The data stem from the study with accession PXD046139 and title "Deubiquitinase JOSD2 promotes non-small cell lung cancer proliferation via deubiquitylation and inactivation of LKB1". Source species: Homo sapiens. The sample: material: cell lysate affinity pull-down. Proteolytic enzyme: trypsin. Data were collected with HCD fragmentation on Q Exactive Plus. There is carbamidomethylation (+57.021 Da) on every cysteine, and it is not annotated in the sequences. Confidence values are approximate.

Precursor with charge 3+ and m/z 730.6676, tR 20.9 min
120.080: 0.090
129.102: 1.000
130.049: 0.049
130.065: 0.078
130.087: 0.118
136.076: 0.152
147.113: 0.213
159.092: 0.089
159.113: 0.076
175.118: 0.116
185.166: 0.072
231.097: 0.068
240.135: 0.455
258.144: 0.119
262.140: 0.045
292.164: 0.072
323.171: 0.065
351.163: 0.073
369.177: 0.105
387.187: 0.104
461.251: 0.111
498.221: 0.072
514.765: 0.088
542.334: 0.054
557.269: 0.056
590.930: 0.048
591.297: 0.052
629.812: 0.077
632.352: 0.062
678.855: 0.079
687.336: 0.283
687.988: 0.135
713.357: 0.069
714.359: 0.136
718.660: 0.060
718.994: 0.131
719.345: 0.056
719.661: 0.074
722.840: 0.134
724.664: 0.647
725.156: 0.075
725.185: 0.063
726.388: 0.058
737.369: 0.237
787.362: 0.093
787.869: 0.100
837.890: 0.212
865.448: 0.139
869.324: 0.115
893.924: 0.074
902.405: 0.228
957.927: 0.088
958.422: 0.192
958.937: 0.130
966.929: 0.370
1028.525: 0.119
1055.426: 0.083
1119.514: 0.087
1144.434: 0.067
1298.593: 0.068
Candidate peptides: {"EKEETEGETEYKFEWQK": 0.99}
Formula: C97H140N22O36
Theoretical neutral mass: 2188.9801 Da
Precursor error: +0.4 ppm
Bond coverage: 12 of 16
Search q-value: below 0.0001
From protein: Corepressor interacting with RBPJ 1 (CIR1, Q86X95)
Location: 84-100
Taxon: Homo sapiens
Measured neutral mass: 2188.981 Da
Marked peaks: 147.113 = y1, 461.251 = y3, 737.369 = y5, 369.177 = y5^2, 865.448 = y6, 1028.525 = y7, 514.765 = y7^2, 629.812 = y9^2, 722.840 = y11^2, 787.362 = y12^2, 837.890 = y13^2, 902.405 = y14^2, 966.929 = y15^2, 258.144 = b2, 387.187 = b3, 958.422 = b15^2, 129.102 = y1-H2O, 130.087 = y1-NH3, 719.345 = y5-H2O, 957.927 = y15-H2O^2, 240.135 = b2-H2O, 498.221 = b4-H2O, 724.664 = p-H2O^3, 231.097 = internal ET, 292.164 = internal YK, 591.297 = internal KFEW, 120.080 = F immonium, 136.076 = Y immonium, 159.092 = W immonium, 787.869 = y12^2 iso1